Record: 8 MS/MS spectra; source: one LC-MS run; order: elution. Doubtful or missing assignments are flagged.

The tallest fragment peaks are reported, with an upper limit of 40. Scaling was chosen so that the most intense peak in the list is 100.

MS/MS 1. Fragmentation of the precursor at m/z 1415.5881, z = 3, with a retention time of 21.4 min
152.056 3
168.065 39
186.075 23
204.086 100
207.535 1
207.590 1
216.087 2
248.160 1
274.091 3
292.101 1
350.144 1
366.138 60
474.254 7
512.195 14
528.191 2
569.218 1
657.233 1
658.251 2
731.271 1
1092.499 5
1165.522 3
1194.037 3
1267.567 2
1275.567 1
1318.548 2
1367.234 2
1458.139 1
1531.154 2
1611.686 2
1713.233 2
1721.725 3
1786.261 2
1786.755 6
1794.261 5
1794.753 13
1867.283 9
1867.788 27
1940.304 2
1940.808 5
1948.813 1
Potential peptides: unknown
Measured neutral mass: 4243.742 Da

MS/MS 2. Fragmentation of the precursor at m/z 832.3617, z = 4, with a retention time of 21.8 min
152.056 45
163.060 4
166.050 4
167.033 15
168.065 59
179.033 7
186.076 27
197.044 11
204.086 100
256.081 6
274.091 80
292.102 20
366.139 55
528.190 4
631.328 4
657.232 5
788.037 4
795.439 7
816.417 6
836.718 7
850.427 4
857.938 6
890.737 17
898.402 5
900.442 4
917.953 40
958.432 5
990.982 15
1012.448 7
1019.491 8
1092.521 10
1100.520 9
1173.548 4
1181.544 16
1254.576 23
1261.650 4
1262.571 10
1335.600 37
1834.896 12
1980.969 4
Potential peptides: unknown
Measured neutral mass: 3325.418 Da

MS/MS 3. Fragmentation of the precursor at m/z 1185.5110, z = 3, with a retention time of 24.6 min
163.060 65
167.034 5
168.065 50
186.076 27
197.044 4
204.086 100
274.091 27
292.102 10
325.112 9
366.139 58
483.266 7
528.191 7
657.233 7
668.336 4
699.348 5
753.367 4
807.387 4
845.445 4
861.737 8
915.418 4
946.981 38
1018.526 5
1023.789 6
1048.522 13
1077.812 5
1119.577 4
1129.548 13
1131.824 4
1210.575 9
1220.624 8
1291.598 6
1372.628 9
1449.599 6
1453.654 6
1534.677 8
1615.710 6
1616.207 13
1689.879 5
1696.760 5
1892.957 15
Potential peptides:
* LENITTGTYTIHAQK, glycosylated (about 1865 Da of glycan, composition uncertain) (very likely)
Measured neutral mass: 3553.511 Da
Interpreted peaks:
| m/z | ion |
|---|---|
| 483.266 | y(4) |
| 1018.526 | y(9) |
| 1119.577 | y(10) |
| 1220.624 | y(11) |
| 699.348 | b(13)-H2O^2 |
| 168.065 | HexNAc-2H2O |
| 186.076 | HexNAc-H2O |
| 204.086 | HexNAc |
| 366.139 | HexHexNAc |
| 528.191 | Hex2HexNAc |
| 753.367 | Y3^3 |
| 807.387 | Y4^3 |
| 845.445 | Y0^2 |
| 946.981 | Y1^2 |
| 1048.522 | Y2^2 |
| 1129.548 | Y3^2 |
| 1210.575 | Y4^2 |
| 1291.598 | Y5^2 |
| 1689.879 | Y0 |
| 1892.957 | Y1 |

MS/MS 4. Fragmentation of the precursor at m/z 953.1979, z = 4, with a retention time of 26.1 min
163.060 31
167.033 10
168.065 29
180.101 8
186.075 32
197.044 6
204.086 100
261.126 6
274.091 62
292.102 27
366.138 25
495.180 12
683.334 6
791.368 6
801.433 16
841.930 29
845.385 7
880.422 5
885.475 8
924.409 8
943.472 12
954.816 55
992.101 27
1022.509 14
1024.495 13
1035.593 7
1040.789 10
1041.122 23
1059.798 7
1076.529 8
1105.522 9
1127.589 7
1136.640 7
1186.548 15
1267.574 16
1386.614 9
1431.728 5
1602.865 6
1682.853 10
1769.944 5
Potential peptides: no peptide assigned
Measured neutral mass: 3808.762 Da

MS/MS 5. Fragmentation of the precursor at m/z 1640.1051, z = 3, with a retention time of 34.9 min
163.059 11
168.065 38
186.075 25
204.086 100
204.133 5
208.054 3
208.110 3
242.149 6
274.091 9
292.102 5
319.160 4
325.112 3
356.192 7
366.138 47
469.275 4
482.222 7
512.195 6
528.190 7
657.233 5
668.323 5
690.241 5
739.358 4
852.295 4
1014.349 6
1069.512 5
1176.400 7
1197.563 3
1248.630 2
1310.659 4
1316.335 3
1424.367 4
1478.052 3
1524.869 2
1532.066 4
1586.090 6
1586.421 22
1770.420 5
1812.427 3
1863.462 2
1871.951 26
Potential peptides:
* IQNILSEKPTVTTVYANNGSVLQGSSVASVYDGK with an N-glycan of about 1378 Da, composition not settled (very likely)
Measured neutral mass: 4917.293 Da
Interpreted peaks:
| m/z | ion |
|---|---|
| 204.133 | y(2) |
| 319.160 | y(3) |
| 482.222 | y(4) |
| 668.323 | y(6) |
| 739.358 | y(7) |
| 1069.512 | y(11) |
| 1197.563 | y(12) |
| 1310.659 | y(13) |
| 242.149 | b(2) |
| 356.192 | b(3) |
| 469.275 | b(4) |
| 1524.869 | b(14) |
| 168.065 | HexNAc-2H2O |
| 186.075 | HexNAc-H2O |
| 204.086 | HexNAc |
| 366.138 | HexHexNAc |
| 528.190 | Hex2HexNAc |
| 1478.052 | Y5^3 |
| 1770.420 | Y0^2 |
| 1871.951 | Y1^2 |

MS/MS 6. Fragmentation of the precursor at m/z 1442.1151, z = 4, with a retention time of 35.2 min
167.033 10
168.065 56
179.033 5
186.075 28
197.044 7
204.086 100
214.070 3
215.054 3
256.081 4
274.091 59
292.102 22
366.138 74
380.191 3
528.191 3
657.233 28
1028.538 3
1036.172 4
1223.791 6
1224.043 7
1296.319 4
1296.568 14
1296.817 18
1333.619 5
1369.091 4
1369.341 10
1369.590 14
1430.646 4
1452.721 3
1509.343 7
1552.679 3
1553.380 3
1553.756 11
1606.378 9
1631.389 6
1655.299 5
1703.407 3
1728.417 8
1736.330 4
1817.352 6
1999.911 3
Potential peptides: none found
Measured neutral mass: 5764.431 Da

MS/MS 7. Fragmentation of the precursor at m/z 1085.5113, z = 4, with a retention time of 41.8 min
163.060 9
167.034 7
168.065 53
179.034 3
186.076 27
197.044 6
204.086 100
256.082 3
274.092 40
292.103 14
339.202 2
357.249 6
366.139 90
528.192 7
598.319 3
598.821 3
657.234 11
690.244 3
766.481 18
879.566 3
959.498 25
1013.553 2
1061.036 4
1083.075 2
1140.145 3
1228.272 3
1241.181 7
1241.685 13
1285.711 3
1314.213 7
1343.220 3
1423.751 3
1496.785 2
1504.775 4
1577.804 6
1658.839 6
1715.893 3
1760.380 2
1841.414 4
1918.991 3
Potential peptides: unidentified
Measured neutral mass: 4338.016 Da

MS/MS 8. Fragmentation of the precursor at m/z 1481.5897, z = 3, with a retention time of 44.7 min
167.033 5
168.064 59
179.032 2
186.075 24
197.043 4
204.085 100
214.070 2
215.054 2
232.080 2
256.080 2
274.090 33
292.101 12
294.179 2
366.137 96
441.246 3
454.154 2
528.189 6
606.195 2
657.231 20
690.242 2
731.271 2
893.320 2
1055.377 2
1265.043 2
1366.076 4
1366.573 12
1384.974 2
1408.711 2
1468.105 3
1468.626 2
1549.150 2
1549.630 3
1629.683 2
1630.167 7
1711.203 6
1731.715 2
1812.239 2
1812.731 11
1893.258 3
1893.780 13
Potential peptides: unidentified
Measured neutral mass: 4441.747 Da

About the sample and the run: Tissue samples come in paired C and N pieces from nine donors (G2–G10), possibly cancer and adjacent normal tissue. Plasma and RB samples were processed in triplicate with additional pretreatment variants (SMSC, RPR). Digestion protease: trypsin. The experiment used HCD for fragmentation.